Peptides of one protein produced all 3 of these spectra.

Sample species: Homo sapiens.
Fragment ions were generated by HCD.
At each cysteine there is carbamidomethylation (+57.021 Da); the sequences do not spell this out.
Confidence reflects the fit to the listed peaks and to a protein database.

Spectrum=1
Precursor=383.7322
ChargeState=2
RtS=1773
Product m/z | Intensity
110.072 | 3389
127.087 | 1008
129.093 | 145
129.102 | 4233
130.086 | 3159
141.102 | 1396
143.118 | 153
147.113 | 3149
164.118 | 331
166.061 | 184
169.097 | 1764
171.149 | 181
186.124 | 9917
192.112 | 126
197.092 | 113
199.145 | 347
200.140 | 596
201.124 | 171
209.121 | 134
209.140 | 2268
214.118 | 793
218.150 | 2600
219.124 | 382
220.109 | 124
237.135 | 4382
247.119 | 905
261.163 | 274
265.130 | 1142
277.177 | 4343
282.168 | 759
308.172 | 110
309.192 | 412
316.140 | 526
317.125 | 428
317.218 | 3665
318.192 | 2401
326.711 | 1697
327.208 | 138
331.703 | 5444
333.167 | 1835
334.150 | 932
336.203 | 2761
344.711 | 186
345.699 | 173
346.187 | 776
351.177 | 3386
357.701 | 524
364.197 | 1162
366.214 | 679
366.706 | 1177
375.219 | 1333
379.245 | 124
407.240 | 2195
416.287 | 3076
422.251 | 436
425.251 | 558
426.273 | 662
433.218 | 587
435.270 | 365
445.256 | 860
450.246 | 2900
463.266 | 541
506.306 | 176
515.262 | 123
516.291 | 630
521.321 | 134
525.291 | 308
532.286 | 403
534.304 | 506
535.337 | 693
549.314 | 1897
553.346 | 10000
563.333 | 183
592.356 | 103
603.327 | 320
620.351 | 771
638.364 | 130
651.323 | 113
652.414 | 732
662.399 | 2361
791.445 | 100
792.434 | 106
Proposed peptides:
1. NVHVVAK	very strong
Peak labels: 110.072 (Imm-H), 129.102 (y1-H2O), 130.086 (y1-NH3), 147.113 (y1), 171.149 (internal VV-CO), 186.124 (a2), 197.092 (b2-NH3), 199.145 (internal VV), 200.140 (y2-H2O), 201.124 (y2-NH3), 209.140 (internal VH-CO), 214.118 (b2), 218.150 (y2), 237.135 (internal VH), 277.177 (y5^2+), 317.218 (y3), 326.711 (y6^2+), 333.167 (b3-H2O), 334.150 (b3-NH3), 336.203 (internal VHV), 351.177 (b3), 375.219 (precursor-NH3^2+), 407.240 (internal HVVA), 416.287 (y4), 422.251 (a4), 433.218 (b4-NH3), 435.270 (internal VHVV), 450.246 (b4), 521.321 (a5), 532.286 (b5-NH3), 549.314 (b5), 553.346 (y5), 592.356 (a6), 603.327 (b6-NH3), 620.351 (b6), 652.414 (y6)

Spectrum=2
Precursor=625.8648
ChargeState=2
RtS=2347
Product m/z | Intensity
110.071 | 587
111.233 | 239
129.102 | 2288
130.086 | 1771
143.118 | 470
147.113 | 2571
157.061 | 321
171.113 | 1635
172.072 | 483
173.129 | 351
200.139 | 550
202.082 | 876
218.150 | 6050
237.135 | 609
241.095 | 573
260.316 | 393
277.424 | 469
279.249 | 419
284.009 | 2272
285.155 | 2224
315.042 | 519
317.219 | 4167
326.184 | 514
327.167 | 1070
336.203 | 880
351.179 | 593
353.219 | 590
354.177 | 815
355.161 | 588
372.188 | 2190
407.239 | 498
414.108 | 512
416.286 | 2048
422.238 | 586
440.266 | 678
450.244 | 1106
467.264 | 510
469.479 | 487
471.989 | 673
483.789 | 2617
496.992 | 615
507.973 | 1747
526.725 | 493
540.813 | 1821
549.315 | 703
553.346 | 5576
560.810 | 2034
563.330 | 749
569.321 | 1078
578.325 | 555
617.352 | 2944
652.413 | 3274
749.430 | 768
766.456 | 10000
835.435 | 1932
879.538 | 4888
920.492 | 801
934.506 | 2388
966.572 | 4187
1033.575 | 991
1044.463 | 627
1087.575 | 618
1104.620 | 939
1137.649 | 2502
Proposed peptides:
1. LGNSLNVHVVAK	very strong
Peak labels: 110.071 (Imm-H), 129.102 (y1-H2O), 130.086 (y1-NH3), 143.118 (a2), 147.113 (y1), 171.113 (b2), 172.072 (internal GN), 200.139 (y2-H2O), 202.082 (internal NS), 218.150 (y2), 237.135 (internal VH), 285.155 (b3), 317.219 (y3), 336.203 (internal VHV), 351.179 (internal NVH), 354.177 (b4-H2O), 355.161 (b4-NH3), 372.188 (b4), 407.239 (internal HVVA), 416.286 (y4), 450.244 (internal NVHV), 467.264 (b5-H2O), 483.789 (y9^2+), 540.813 (y10^2+), 553.346 (y5), 560.810 (y11-NH3^2+), 569.321 (y11^2+), 617.352 (precursor-NH3^2+), 652.413 (y6), 749.430 (y7-NH3), 766.456 (y7), 835.435 (b8), 879.538 (y8), 934.506 (b9), 966.572 (y9), 1033.575 (b10), 1087.575 (b11-NH3), 1104.620 (b11), 1137.649 (y11)

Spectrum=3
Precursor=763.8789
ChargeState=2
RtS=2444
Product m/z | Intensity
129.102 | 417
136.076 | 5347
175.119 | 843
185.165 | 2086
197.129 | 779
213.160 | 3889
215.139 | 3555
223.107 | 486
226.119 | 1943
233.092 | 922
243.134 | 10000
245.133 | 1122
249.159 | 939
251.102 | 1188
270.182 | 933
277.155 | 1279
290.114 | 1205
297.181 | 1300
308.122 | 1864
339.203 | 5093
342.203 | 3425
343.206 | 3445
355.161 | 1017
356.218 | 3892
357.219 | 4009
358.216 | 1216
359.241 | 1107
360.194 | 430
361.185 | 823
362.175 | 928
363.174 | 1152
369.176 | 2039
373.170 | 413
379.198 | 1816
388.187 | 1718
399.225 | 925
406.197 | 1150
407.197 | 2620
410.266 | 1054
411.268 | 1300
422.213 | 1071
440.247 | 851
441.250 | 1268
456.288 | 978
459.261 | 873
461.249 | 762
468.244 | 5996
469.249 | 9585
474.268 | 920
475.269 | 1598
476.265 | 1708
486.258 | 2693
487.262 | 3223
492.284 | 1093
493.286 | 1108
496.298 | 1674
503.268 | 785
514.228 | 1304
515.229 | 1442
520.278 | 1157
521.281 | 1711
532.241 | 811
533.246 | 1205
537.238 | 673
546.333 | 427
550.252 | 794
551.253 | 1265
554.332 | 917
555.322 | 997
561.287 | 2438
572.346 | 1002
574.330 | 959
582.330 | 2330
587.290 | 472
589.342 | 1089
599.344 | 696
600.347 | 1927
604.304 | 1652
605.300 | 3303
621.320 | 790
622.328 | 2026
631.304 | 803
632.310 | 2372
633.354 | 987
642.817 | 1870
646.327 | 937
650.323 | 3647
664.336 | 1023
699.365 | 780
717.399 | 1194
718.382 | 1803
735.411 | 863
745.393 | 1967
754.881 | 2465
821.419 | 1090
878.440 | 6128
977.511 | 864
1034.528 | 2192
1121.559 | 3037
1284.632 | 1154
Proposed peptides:
1. ELYSGVGGMHHALR	very strong
Peak labels: 136.076 (Imm-Y), 175.119 (y1), 215.139 (a2), 243.134 (b2), 290.114 (internal YSG-H2O), 308.122 (internal YSG), 359.241 (y3), 388.187 (b3-H2O), 406.197 (b3), 496.298 (y4), 532.241 (b5-H2O), 550.252 (b5), 561.287 (y11^2+), 631.304 (b6-H2O), 633.354 (y5), 642.817 (y12^2+), 699.365 (y13^2+), 754.881 (precursor-H2O^2+), 821.419 (y7), 878.440 (y8), 977.511 (y9), 1034.528 (y10), 1121.559 (y11), 1284.632 (y12)

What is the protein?
tRNA (cytosine(38)-C(5))-methyltransferase (TRDMT1, O14717).

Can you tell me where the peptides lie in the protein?
ELYSGVGGMHHALR (8-21), LGNSLNVHVVAK (373-384), NVHVVAK (378-384).

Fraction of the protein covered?
The peptides include 26 of the 391 residues of the protein (7%).